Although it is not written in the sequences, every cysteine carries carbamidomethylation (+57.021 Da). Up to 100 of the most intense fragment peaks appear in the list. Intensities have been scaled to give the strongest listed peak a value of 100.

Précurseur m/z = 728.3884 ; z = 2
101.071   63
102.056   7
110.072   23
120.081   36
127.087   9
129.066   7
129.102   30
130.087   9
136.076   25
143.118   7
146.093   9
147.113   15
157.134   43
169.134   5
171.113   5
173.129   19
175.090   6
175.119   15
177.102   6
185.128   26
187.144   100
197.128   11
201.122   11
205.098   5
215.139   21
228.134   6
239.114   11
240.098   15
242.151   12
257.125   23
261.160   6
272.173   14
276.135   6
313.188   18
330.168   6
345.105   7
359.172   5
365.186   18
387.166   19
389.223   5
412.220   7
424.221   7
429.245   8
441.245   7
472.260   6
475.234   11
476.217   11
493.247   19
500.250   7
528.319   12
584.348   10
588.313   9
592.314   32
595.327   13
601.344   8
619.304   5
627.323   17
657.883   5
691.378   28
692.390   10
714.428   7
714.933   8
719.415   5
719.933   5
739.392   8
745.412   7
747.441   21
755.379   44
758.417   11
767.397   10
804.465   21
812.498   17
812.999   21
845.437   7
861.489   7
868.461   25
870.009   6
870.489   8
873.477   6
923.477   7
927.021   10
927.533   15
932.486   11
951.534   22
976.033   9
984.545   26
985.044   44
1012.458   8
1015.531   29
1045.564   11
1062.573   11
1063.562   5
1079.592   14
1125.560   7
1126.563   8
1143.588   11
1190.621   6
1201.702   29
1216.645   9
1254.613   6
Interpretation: ALQQFLYVQM[Oxidation]AK (confidence 99%)
PTMs: oxidation on M10
Molecular formula: C67H106N16O18S
Theoretical neutral mass: 1454.7592 Da
Precursor mass error: +2.1 ppm
Share of listed intensity explained: 42%
Cleavages seen: 9 of 11
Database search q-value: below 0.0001
Protein match: Transcription elongation factor SPT6 (SUPT6H, Q7KZ85)
Observed mass: 1454.762 Da
Stretches of unproven order: A1-L2, M10-A11
What each peak is:
mz,ion
101.071,immonium Q
120.081,immonium F
129.102,y1-H2O
130.087,y1-NH3
136.076,immonium Y
147.113,y1
157.134,a2
185.128,b2
201.122,y2-NH3
313.188,b3
365.186,y3
424.221,b4-NH3
429.245,y4-CH4SO
441.245,b4
475.234,y4-H2O
476.217,y4-NH3
493.247,y4
528.319,y5-CH4SO
588.313,b5
592.314,y5
691.378,y6-CH4SO
755.379,y6
804.465,y7-CH4SO
868.461,y7
951.534,y8-CH4SO
1015.531,y8
1079.592,y9-CH4SO
1126.563,y9-NH3
1143.588,y9
1254.613,y10-NH3

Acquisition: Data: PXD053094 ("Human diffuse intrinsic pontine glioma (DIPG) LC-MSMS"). The sample derives from Homo sapiens. Experimental condition: material: anti-Flag immunoprecipitate from whole-cell lysate; extract: Flag affinity pull-down, SDS-PAGE gel bands. Protease for the digest: trypsin. Recorded with HCD fragmentation (instrument: Q Exactive HF).